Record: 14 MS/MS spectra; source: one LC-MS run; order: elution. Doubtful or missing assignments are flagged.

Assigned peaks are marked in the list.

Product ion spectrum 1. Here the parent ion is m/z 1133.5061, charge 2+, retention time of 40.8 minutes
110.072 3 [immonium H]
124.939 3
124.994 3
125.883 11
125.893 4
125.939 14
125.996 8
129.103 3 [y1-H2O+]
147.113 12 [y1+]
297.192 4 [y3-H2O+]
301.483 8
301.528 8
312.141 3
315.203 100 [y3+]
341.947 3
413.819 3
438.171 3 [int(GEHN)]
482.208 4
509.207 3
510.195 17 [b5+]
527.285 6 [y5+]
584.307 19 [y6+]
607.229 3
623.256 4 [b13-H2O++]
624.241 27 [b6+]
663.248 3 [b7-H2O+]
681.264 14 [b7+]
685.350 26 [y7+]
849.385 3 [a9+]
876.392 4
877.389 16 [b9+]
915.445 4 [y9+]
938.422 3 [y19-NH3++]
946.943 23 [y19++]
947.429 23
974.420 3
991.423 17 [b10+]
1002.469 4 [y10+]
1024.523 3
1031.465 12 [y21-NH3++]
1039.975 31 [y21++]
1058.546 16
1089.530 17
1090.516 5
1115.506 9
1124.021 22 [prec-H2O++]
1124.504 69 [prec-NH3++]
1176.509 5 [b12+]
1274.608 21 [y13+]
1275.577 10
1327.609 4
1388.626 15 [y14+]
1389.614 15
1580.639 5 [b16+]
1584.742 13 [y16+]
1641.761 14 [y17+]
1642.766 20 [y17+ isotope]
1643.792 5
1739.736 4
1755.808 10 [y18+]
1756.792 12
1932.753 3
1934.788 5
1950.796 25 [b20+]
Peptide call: AN[Deamidated]GEHNGPVNGQSSTETGPDPAK selected as M+1 (good, 90%)
Modified residues: deamidation on N2 | Order taken from the database: A1-N2, G3-E4, P8-V9, G11-Q12, T15-E16, P19-D20, P21-A22

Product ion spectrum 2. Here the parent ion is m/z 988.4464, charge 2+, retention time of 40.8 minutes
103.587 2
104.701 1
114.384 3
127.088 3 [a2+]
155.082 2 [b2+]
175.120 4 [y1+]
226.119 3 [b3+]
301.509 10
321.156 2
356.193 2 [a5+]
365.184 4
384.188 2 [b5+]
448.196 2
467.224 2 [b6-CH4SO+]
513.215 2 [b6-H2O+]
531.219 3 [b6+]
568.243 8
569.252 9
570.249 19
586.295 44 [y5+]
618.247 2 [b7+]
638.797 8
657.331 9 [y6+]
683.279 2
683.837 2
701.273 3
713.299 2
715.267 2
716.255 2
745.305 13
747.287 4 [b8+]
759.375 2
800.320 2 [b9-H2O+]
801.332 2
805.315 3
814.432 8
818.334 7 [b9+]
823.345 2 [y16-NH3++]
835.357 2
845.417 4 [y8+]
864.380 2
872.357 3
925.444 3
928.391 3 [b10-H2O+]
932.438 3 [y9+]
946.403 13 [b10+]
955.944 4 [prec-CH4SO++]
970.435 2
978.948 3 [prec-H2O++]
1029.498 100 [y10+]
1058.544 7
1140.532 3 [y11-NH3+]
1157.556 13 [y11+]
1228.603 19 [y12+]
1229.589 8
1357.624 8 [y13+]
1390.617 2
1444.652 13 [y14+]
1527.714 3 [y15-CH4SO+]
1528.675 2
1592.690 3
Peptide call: GPASAM[Oxidation]SEAQPSSTAPGQER selected as M+1 (firm, 99%)
Modified residues: oxidation on M6 | Order taken from the database: G1-P2, S4-A5, S13-T14, P16-E19

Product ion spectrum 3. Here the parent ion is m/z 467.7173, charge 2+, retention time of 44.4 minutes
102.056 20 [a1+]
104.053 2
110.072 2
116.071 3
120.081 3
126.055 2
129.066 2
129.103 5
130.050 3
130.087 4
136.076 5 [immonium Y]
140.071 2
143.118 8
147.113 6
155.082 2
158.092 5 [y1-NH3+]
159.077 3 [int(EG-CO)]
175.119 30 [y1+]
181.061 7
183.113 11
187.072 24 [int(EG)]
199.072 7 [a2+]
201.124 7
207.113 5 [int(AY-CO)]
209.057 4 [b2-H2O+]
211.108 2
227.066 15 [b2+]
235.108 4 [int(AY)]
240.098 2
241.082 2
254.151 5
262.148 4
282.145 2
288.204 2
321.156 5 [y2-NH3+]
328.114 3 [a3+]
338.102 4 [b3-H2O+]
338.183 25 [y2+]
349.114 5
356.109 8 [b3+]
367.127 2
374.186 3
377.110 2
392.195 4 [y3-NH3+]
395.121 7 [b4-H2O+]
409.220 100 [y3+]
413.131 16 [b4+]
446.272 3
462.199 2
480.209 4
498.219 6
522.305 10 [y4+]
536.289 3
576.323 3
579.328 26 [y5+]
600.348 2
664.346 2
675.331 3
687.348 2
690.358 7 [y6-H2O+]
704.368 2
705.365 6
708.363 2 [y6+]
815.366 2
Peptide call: ED[Dehydrated]EGIAYR (fair, 75%); else E[Dehydrated]DEGIAYR (speculative, 15%)
Localization is not certain.

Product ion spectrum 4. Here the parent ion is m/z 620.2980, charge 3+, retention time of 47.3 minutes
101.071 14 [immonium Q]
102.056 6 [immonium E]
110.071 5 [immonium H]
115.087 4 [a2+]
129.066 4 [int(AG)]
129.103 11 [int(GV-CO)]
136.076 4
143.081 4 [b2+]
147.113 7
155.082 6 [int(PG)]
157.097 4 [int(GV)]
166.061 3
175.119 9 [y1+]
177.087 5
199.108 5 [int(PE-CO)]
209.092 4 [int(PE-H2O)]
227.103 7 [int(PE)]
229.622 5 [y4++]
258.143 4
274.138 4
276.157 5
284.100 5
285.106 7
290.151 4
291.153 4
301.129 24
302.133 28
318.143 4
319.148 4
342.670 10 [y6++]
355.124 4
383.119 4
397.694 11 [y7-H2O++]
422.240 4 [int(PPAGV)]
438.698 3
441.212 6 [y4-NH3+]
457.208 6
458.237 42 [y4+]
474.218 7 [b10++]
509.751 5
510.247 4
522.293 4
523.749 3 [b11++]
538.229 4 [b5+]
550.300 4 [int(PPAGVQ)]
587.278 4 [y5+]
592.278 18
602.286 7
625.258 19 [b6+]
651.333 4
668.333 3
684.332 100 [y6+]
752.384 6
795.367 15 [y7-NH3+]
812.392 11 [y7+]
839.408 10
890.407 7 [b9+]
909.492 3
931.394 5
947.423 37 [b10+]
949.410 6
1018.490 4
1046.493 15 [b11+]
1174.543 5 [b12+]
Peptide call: AAEEHSPPAGVQPEPGER selected as M+1 (firm, 99%)
Modified residues: none | Order taken from the database: E3-H5, P7-A9, P15-E17

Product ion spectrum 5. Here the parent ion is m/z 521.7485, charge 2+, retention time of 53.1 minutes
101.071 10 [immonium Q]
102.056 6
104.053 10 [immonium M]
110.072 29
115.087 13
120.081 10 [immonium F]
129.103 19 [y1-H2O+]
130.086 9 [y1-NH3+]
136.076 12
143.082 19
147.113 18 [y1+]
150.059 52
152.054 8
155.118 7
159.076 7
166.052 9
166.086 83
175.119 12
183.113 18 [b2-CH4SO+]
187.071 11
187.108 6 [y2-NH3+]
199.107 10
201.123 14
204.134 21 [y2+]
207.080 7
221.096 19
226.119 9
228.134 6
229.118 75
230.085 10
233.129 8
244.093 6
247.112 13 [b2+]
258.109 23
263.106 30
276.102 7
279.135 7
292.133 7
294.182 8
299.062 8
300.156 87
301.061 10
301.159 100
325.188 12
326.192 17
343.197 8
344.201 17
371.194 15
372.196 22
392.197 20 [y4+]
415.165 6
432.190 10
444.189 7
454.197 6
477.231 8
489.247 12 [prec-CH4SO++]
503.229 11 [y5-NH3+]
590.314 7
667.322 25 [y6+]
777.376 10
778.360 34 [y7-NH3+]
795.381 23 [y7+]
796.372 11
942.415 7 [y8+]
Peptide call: VM[Oxidation]QFQGMGK selected as M+1 (firm, 99%)
Modified residues: oxidation on M2 | Order taken from the database: F4-Q5, G6-M7

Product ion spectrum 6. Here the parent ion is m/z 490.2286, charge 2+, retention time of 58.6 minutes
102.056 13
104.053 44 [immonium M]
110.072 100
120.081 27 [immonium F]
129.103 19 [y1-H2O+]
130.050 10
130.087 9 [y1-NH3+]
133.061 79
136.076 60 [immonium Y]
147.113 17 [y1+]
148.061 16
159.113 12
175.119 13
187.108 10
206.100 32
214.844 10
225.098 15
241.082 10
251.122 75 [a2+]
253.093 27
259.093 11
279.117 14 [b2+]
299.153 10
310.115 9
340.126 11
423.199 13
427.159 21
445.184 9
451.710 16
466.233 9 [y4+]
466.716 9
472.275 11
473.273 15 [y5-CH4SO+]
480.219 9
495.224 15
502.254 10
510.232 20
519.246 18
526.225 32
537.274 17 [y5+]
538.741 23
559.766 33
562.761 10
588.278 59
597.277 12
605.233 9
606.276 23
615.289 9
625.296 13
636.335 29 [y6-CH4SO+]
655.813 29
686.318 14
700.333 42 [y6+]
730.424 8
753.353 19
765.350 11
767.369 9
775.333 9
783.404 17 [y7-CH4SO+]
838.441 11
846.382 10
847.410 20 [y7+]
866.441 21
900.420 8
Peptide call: MFYAM[Oxidation]ATK selected as M+1 (good, 85%)
Modified residues: oxidation on M5 | Order taken from the database: M5-T7

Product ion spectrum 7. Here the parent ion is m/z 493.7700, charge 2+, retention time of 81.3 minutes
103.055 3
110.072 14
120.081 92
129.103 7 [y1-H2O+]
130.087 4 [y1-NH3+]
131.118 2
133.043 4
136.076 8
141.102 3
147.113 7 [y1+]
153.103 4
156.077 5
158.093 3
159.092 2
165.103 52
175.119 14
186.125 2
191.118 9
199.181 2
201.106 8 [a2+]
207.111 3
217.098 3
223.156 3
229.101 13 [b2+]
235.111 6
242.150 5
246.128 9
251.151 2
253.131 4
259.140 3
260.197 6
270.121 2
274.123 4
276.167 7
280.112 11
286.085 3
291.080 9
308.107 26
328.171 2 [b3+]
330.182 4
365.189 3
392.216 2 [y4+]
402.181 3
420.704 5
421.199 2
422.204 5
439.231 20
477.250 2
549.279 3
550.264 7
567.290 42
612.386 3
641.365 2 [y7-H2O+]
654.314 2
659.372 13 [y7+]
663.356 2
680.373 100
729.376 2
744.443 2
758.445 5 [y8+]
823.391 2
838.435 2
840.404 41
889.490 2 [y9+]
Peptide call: PMVPGLTGSK (fair, 80%)

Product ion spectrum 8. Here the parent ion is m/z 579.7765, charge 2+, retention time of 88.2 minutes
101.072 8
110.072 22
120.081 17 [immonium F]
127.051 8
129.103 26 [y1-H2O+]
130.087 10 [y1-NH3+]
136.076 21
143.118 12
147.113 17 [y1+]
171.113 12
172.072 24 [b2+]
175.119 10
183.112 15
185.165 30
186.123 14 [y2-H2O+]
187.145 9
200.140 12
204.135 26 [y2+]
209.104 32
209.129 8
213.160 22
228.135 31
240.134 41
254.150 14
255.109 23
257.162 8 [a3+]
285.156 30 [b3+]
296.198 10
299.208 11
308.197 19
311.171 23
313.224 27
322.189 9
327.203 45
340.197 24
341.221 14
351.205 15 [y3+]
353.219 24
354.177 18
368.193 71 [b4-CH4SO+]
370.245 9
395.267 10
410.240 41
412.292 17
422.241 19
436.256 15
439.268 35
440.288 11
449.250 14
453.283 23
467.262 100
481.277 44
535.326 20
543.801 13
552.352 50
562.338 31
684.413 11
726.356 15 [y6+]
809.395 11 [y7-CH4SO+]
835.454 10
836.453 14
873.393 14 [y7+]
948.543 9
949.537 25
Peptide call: GNIM[Oxidation]NNFFGK selected as M+1 (good, 90%)
Modified residues: oxidation on M4 | Order taken from the database: G1-N2, N5-F7

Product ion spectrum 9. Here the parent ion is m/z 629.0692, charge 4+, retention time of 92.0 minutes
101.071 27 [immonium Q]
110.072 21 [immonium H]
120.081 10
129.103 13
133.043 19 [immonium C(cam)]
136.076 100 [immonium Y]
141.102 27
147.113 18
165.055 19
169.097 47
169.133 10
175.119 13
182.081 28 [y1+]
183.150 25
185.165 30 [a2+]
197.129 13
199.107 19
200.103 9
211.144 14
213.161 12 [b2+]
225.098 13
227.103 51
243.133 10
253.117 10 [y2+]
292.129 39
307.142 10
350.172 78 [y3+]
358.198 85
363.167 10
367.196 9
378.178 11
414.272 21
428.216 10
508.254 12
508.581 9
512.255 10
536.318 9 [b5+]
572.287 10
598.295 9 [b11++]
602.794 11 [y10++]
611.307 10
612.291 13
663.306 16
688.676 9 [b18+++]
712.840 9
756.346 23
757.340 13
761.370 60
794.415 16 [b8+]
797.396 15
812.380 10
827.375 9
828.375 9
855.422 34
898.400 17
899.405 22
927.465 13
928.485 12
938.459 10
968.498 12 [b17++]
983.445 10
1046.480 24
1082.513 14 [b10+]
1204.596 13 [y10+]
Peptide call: VLSHVNSGC[Carbamidomethyl]QLLPQHQHQVPAY selected as M+1 (firm, 99%)
Modified residues: carbamidomethylation on C9 | Order taken from the database: V1-L2, S3-V5, N6-G8, C9-Q10, P13-H17

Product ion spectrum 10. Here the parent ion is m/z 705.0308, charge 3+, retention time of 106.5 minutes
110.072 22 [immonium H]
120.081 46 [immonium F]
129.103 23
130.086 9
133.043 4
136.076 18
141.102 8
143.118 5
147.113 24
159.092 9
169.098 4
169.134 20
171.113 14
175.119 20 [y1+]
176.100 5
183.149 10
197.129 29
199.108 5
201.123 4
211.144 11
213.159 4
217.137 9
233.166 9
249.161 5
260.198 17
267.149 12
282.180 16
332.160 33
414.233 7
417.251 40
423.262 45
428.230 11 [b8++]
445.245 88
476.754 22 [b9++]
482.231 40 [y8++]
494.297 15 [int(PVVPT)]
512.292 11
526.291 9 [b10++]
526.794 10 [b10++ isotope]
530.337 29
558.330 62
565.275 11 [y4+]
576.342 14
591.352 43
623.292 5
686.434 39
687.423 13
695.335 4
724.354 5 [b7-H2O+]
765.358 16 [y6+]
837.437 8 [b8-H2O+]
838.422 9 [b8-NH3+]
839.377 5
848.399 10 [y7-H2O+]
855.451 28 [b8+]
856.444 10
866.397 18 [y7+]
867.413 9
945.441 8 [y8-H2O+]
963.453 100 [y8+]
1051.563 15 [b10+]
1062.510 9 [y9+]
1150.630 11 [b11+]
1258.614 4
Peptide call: FGK[Carbamidomethyl]HGGTIPVVPTAEFQDR (speculative, 25%); else FGKH[Carbamidomethyl]GGTIPVVPTAEFQDR (speculative, 10%)
Localization is not certain.

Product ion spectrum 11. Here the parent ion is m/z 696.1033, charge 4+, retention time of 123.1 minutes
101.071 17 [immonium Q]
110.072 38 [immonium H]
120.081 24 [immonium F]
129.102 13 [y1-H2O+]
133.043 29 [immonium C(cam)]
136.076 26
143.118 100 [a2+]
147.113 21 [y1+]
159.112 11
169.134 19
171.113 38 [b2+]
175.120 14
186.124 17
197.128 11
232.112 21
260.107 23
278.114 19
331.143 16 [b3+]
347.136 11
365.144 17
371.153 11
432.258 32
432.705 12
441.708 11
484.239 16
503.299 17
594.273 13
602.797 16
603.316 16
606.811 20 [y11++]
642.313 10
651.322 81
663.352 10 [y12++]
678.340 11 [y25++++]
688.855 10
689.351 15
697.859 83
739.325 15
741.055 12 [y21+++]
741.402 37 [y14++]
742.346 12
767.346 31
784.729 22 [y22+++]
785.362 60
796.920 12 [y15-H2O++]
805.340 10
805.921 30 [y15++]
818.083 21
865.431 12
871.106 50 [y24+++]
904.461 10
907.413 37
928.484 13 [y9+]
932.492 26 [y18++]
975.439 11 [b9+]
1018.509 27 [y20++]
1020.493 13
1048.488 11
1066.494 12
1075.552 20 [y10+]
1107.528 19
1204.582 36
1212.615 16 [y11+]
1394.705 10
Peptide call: AVC[Carbamidomethyl]VMK[Carbamidomethyl]GDGPVEGVIHFQQQGSGPVK (fair, 70%)

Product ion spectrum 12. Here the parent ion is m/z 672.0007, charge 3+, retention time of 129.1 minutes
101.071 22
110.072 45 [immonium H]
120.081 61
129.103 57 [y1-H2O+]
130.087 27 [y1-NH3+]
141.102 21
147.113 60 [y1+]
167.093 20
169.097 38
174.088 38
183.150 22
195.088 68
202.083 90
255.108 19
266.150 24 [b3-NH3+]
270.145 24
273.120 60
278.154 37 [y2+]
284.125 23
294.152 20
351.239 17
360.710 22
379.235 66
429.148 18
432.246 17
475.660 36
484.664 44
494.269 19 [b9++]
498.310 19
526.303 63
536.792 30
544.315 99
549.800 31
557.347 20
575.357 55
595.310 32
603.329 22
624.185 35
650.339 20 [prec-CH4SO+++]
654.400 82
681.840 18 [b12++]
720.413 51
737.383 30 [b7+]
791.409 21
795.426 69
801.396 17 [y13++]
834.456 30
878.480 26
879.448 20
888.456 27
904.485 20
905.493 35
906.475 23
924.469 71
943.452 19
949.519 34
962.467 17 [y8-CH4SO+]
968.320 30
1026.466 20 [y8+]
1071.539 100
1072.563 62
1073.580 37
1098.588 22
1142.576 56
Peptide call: KPGEPIDLHM[Oxidation]VEIMEMK selected as M+1 (good, 90%)
Modified residues: oxidation on M10 | Order taken from the database: K1-E4, P5-D7, L8-H9, M10-E12, I13-E15

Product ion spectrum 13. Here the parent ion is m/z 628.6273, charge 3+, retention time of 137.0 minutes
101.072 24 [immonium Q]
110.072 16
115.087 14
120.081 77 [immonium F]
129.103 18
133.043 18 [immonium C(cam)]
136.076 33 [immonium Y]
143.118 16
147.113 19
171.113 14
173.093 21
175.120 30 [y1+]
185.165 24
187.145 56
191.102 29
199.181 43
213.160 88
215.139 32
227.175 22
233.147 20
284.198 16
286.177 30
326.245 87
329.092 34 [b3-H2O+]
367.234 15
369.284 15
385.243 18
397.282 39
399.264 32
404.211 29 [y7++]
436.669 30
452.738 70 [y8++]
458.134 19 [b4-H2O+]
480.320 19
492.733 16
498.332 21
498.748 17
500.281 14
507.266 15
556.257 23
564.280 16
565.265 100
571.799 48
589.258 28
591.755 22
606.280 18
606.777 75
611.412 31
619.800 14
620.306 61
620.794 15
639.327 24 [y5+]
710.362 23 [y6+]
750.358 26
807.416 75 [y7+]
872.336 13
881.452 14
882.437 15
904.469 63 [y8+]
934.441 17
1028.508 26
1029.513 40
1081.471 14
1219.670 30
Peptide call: EGC[Carbamidomethyl]EFLQNPPAGFYPR selected as M+2 (good, 90%)
Modified residues: carbamidomethylation on C3 | Order taken from the database: E1-N8, G12-P15

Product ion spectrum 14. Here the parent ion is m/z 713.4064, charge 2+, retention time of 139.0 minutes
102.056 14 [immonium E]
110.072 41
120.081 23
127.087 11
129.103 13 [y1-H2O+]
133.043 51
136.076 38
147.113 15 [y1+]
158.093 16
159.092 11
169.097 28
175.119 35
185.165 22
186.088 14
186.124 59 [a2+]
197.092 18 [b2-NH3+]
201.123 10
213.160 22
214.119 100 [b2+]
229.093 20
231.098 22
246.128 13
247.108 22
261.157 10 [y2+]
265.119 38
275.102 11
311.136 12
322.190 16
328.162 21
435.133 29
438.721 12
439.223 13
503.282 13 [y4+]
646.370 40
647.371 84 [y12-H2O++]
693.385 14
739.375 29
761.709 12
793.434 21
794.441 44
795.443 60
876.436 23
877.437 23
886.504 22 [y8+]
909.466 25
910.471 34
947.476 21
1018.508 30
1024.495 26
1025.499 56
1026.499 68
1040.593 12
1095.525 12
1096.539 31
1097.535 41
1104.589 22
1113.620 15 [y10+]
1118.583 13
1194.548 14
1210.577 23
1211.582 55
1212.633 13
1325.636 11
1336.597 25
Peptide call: NVVNLGNLVIENK (firm, 99%)
Modified residues: none | Order taken from the database: N1-V2, N4-L5, G6-V9, I10-E11

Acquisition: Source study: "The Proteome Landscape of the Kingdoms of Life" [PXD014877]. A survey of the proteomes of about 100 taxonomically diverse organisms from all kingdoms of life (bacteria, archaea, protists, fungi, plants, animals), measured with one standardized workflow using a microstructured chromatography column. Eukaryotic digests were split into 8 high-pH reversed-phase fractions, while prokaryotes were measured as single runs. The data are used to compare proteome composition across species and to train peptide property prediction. Experimental condition: organism: Gallus gallus; fraction: high-pH fraction 7. The protease used was trypsin. The peptide ions were fragmented by HCD; the mass spectrometer was Q Exactive.